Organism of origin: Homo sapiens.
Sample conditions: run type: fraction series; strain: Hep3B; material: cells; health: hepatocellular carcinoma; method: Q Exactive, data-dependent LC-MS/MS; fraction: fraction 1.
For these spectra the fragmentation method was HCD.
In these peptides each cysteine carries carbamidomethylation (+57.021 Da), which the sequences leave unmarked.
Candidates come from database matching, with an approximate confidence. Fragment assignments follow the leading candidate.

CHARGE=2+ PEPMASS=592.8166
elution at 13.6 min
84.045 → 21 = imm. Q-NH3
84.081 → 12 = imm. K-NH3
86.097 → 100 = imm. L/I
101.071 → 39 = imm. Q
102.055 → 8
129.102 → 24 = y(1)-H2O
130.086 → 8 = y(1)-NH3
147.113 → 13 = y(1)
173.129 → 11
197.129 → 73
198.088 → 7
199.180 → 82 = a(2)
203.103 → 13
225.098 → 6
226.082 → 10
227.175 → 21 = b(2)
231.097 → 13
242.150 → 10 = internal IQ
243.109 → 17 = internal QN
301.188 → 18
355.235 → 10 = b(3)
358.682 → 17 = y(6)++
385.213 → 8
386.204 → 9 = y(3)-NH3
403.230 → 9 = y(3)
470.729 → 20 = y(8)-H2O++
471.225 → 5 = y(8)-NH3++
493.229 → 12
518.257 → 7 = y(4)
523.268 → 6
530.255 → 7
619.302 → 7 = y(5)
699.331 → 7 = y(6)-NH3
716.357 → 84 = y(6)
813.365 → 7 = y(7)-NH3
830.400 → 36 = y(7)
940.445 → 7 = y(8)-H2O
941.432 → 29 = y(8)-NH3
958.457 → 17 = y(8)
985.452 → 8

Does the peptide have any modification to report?
No, there is none to report.

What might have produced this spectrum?
IIQNPTDQQK
Conf.: secure
Competing matches: none

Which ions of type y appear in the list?
y1, y3, y4, y5, y6, y7 and y8.

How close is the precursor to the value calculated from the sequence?
The calculated m/z equals 592.8171; accordingly, the error equals -0.9 ppm.

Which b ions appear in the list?
b2 and b3.

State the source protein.
Proliferation-associated protein 2G4 (PA2G4, Q9UQ80), residues 201 to 210.